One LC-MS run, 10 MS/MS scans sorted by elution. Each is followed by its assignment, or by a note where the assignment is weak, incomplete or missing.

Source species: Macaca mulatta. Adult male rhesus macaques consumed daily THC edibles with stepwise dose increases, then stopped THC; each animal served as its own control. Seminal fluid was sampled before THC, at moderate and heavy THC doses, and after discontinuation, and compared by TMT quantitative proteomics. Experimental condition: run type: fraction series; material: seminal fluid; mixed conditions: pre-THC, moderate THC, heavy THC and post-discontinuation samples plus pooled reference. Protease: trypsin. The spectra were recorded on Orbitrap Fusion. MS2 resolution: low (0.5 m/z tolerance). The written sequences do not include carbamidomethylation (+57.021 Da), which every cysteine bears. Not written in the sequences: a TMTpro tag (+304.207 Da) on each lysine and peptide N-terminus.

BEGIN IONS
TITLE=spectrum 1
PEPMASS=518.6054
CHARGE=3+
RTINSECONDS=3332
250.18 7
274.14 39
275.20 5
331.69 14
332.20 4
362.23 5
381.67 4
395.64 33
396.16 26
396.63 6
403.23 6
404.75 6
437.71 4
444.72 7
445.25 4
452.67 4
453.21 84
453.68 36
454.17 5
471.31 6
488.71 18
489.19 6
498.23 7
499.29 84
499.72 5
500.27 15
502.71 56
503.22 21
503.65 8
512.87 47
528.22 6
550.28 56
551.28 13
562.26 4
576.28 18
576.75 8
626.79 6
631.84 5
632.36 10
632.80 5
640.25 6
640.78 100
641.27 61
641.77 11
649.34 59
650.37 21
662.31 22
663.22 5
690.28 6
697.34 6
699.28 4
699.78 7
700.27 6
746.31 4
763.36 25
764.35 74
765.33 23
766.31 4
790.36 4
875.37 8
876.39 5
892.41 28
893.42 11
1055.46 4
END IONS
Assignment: GHYQN[+0.9840]VFEVR
P(correct): 95%
Elemental formula: C64[13C]7H105N17[15N]2O20 | Calculated mass: 1552.7959 Da
Matched peaks:
250.18,b2++
274.14,y2+
331.69,b3++
362.23,b1+
395.64,b4++
403.23,y3+
453.21,b5++
471.31,a2+
499.29,b2+
502.71,b6++
512.87,precursor-H2O+++
528.22,y8++
550.28,y4+
551.28,y4+ isotope
576.28,b7++
640.78,b8++
649.34,y5+
650.37,y5+ isotope
662.31,b3+
663.22,b3+ isotope
690.28,b9++
746.31,y6-H2O+
764.35,y6+
765.33,y6+ isotope
790.36,b4+
875.37,y7-NH3+
876.39,y7-NH3+ isotope
892.41,y7+
893.42,y7+ isotope
1055.46,y8+

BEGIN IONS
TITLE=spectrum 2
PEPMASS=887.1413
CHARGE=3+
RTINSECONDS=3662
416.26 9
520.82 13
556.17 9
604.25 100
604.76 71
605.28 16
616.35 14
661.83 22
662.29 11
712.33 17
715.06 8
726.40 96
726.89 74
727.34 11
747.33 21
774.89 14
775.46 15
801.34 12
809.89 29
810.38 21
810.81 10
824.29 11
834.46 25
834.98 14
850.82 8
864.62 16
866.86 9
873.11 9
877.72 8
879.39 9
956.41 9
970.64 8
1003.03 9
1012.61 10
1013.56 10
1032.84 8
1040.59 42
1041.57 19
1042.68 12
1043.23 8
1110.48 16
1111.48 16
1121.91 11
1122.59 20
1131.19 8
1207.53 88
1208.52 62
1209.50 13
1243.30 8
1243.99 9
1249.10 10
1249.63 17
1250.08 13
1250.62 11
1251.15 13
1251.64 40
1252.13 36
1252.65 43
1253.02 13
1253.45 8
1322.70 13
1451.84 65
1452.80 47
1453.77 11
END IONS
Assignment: LRPGLGAAPGQEPPEHMAELQR selected as M+1
P(correct): 90%
Elemental formula: C109[13C]7H189N33[15N]2O34S | Calculated mass: 2657.4032 Da
Matched peaks:
416.26,y3+
520.82,b8++
604.25,y10++
616.35,y5+
661.83,b11++
726.40,b12++
747.33,y6+
774.89,b13++
809.89,y14++
956.41,b16++
1012.61,a8+
1040.59,b8+
1041.57,b8+ isotope
1043.23,y20++
1110.48,y9+
1121.91,b19++
1207.53,y10+
1208.52,y10+ isotope
1322.70,b11+
1451.84,b12+
1452.80,b12+ isotope

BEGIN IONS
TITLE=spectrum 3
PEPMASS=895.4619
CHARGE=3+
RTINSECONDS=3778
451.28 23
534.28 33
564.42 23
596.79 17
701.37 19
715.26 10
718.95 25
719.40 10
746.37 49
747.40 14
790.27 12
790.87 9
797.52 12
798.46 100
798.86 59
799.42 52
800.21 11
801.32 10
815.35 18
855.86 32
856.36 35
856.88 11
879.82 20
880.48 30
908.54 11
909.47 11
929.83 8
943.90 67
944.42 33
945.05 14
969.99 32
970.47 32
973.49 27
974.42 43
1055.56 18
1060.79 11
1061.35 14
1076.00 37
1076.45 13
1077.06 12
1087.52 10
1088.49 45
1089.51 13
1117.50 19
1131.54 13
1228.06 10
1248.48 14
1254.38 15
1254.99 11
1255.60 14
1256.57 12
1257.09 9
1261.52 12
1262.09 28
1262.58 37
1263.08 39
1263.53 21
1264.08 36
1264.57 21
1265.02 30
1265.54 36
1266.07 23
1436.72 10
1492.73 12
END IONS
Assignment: TQPN[+0.9840]LDNCPFHEQPHLK
P(correct): 70%
Other contenders: TQPNLDN[+0.9840]CPFHEQPHLK - 30%
Matched peaks for the leading candidate:
451.28,y1+
534.28,b2+
564.42,y2+
596.79,y7++
701.37,y3+
718.95,y9++
746.37,b4+
747.40,b4+ isotope
798.46,y4+
798.86,y10++
815.35,b11++
856.36,y11++
879.82,b12++
908.54,y5-H2O+
909.47,y5-NH3+
943.90,b13++
969.99,y13++
974.42,b6+
1055.56,y6+
1076.00,y15++
1088.49,b7+
1089.51,b7+ isotope
1117.50,b16++
1248.48,b8+
1436.72,y9+
1492.73,b10+

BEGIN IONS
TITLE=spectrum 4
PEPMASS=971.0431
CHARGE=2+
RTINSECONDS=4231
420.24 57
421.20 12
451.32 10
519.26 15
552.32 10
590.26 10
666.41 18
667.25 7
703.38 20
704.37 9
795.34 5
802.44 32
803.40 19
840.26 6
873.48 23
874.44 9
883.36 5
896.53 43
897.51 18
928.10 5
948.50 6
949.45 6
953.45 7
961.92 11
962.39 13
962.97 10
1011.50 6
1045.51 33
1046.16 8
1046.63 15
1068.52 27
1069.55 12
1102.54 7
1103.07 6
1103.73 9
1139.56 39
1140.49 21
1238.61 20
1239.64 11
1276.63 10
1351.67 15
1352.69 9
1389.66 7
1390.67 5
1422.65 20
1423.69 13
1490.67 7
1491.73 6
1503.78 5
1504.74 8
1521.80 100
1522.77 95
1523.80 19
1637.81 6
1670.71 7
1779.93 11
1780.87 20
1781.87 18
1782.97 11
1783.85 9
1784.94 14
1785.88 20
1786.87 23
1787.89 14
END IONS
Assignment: N[+0.9840]VALVAGDTENTK
P(correct): 99%
Elemental formula: C71[13C]14H143N17[15N]4O29 | Calculated mass: 1940.0712 Da
Matched peaks:
420.24,b1+
421.20,b1+ isotope
451.32,y1+
519.26,b2+
552.32,y2+
590.26,b3+
666.41,y3+
667.25,y3+ isotope
703.38,b4+
704.37,b4+ isotope
795.34,y4+
802.44,b5+
803.40,b5+ isotope
873.48,b6+
874.44,b6+ isotope
896.53,y5+
897.51,y5+ isotope
961.92,precursor-H2O++
1011.50,y6+
1045.51,b8+
1068.52,y7+
1069.55,y7+ isotope
1139.56,y8+
1140.49,y8+ isotope
1238.61,y9+
1239.64,y9+ isotope
1351.67,y10+
1352.69,y10+ isotope
1389.66,b11+
1390.67,b11+ isotope
1422.65,y11+
1423.69,y11+ isotope
1490.67,b12+
1491.73,b12+ isotope
1503.78,y12-H2O+
1504.74,y12-NH3+
1521.80,y12+
1522.77,y12+ isotope

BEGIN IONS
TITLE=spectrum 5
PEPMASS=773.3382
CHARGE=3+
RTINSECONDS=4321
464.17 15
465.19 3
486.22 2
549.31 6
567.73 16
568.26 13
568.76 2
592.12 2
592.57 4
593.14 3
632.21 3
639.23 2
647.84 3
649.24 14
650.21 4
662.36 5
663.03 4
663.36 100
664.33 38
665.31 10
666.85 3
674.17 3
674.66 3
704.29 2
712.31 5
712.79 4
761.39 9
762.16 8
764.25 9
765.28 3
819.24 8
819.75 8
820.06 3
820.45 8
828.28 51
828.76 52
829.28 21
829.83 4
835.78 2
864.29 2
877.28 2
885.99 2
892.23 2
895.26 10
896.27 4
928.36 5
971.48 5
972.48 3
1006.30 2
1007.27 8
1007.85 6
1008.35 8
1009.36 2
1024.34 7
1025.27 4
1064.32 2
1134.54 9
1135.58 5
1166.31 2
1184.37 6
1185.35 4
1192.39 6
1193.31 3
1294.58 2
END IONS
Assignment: MLNPPNYCEMDGQCER
P(correct): 99%
Elemental formula: C88[13C]7H149N25[15N]2O32S4 | Calculated mass: 2316.9920 Da
Matched peaks:
464.17,y3+
465.19,y3+ isotope
549.31,b2+
567.73,b7++
592.12,y4+
632.21,y5-NH3+
647.84,b8++
649.24,y5+
650.21,y5+ isotope
663.36,b3+
664.33,b3+ isotope
674.17,y10++
712.31,b9++
764.25,y6+
765.28,y6+ isotope
819.24,y13-H2O++
828.76,y13++
877.28,y7-H2O+
895.26,y7+
896.27,y7+ isotope
971.48,b6+
972.48,b6+ isotope
1006.30,y8-H2O+
1007.85,b14++
1024.34,y8+
1025.27,y8+ isotope
1134.54,b7+
1135.58,b7+ isotope
1184.37,y9+
1185.35,y9+ isotope
1294.58,b8+

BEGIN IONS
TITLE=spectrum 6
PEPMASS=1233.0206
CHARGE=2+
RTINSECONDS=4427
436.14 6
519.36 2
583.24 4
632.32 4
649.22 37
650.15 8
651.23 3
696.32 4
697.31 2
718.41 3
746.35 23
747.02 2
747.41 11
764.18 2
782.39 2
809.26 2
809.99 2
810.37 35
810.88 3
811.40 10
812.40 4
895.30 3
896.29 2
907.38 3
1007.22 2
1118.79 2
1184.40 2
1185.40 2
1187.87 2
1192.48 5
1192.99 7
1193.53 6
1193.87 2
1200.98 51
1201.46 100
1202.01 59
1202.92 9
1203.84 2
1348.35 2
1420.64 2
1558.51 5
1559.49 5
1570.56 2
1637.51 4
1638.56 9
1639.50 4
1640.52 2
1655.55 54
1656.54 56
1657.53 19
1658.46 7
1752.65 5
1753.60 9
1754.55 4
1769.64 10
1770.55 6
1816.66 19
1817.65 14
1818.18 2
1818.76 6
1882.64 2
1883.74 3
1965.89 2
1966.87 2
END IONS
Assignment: MM[+15.9949]LNPPNYCEMDGQCER
P(correct): 80%
Other contenders: M[+15.9949]MLNPPNYCEMDGQCER - 20%
Matched peaks for the leading candidate:
436.14,b1+
583.24,b2+
632.32,y5-NH3+
649.22,y5+
650.15,y5+ isotope
696.32,b3+
746.35,y6-H2O+
764.18,y6+
782.39,a4+
810.37,b4+
895.30,y7+
896.29,y7+ isotope
907.38,b5+
1184.40,y9+
1185.40,y9+ isotope
1558.51,y12+
1559.49,y12+ isotope
1570.56,b10+
1637.51,y13-H2O+
1638.56,y13-NH3+
1639.50,y13-NH3+ isotope
1655.55,y13+
1656.54,y13+ isotope
1752.65,y14-NH3+
1769.64,y14+
1770.55,y14+ isotope
1816.66,b12+
1817.65,b12+ isotope
1882.64,y15+
1883.74,y15+ isotope

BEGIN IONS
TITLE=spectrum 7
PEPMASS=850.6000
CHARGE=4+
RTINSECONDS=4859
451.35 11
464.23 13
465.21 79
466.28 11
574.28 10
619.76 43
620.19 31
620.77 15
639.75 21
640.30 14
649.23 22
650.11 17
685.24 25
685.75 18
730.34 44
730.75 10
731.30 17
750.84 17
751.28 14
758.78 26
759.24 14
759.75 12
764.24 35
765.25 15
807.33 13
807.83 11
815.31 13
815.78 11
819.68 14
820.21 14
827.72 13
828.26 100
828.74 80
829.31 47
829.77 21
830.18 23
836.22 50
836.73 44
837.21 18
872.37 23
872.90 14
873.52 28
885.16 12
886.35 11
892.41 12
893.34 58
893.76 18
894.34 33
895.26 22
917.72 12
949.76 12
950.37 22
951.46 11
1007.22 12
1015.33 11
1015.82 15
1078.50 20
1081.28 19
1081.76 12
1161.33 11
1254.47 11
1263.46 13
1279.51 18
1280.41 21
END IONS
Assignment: CPPAYGQCMM[+15.9949]LNPPNYCEMDGQCER selected as M+1
P(correct): 80%
Other contenders: CPPAYGQCMM[+15.9949]LN[+0.9840]PPNYCEMDGQCER - 5%; other - 15%
Matched peaks for the leading candidate:
464.23,y3+
465.21,b1+
466.28,b1+ isotope
619.76,b8++
649.23,y5+
730.34,b4+
764.24,y6+
765.25,y6+ isotope
828.26,y13++
872.37,b12++
893.34,b5+
895.26,y7+
950.37,b6+
951.46,b6+ isotope
1015.82,y16++
1078.50,b7+

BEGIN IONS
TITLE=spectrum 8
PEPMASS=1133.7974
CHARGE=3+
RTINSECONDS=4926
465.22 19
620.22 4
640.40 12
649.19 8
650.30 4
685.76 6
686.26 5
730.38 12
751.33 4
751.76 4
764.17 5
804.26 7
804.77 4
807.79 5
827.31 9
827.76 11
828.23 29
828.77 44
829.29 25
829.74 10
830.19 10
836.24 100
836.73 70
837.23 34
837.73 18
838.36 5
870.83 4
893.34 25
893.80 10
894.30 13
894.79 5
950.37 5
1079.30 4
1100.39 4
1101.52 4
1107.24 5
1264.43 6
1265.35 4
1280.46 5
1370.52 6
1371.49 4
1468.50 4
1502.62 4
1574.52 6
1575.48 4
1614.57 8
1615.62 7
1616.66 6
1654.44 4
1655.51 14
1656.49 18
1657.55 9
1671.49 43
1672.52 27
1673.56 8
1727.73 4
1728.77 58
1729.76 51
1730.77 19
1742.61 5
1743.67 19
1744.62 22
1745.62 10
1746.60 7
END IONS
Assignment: CPPAYGQ[+0.9840]CMMLNPPNYCEM[+15.9949]DGQCER
P(correct): 95%
Elemental formula: C132[13C]7H212N36[15N]2O47S7 | Calculated mass: 3398.3588 Da
Matched peaks:
465.22,b1+
649.19,y5+
650.30,y5+ isotope
730.38,b4+
764.17,y6+
827.31,y13-H2O++
836.24,y13++
893.80,y14++
950.37,b6+
1100.39,b16++
1370.52,b9+
1371.49,b9+ isotope
1574.52,y12+
1575.48,y12+ isotope
1614.57,b11+
1615.62,b11+ isotope
1671.49,y13+
1672.52,y13+ isotope
1728.77,b12+
1729.76,b12+ isotope

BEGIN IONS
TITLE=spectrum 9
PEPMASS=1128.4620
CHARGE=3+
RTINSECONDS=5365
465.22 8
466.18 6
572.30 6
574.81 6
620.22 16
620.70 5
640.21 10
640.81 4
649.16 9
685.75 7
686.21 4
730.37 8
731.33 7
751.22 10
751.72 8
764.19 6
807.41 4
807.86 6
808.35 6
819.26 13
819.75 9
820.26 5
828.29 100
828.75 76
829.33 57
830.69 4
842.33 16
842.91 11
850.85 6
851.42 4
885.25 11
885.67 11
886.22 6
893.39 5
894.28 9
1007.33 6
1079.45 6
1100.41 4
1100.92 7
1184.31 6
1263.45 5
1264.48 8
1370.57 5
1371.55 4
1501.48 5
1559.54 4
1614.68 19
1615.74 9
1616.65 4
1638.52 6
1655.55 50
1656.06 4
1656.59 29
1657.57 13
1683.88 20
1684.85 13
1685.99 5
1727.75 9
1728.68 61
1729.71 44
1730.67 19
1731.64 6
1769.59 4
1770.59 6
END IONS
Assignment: CPPAYGQ[+0.9840]CMMLNPPNYCEMDGQCER
P(correct): 90%
Elemental formula: C132[13C]7H212N36[15N]2O46S7 | Calculated mass: 3382.3638 Da
Matched peaks:
465.22,b1+
620.22,b8++
649.16,y5+
730.37,b4+
751.22,b10++
764.19,y6+
819.26,y13-H2O++
828.29,y13++
885.67,y14++
893.39,b5+
1079.45,b7+
1100.41,b16++
1184.31,y9+
1370.57,b9+
1371.55,b9+ isotope
1501.48,b10+
1614.68,b11+
1615.74,b11+ isotope
1638.52,y13-NH3+
1655.55,y13+
1728.68,b12+
1729.71,b12+ isotope
1769.59,y14+
1770.59,y14+ isotope

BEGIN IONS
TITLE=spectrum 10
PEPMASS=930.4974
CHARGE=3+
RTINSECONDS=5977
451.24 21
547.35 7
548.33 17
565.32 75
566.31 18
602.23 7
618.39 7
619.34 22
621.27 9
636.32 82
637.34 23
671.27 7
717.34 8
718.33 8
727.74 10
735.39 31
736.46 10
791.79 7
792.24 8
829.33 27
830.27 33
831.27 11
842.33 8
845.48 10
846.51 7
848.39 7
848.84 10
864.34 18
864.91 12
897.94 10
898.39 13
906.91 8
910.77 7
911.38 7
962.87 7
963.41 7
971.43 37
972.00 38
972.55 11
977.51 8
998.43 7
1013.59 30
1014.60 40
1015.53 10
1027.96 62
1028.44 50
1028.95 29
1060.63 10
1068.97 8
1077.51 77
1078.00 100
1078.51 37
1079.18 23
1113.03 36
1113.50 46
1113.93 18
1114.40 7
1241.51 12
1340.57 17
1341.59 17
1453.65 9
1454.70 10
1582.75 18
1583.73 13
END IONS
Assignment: TQ[+0.9840]GGSQTNYVLQTEELVANK
P(correct): 50%
Other contenders: TQGGSQTNYVLQ[+0.9840]TEELVANK - 30%; TQGGSQ[+0.9840]TNYVLQTEELVANK - 5%
Matched peaks for the leading candidate:
451.24,y1+
547.35,y2-H2O+
548.33,y2-NH3+
565.32,y2+
566.31,y2+ isotope
618.39,y3-H2O+
619.34,y3-NH3+
621.27,a4+
636.32,y3+
637.34,y3+ isotope
671.27,b10++
717.34,y4-H2O+
718.33,b5-H2O+ or y4-NH3+
727.74,b11++
735.39,y4+
736.46,y4+ isotope
791.79,b12++
842.33,b13++
848.39,y5+
864.34,b6+
897.94,b14-H2O++
906.91,b14++
963.41,y14++
971.43,b15++
977.51,y6+
1028.44,b16++
1078.00,b17++
1113.50,b18++
1454.70,b11+
1582.75,b12+
1583.73,b12+ isotope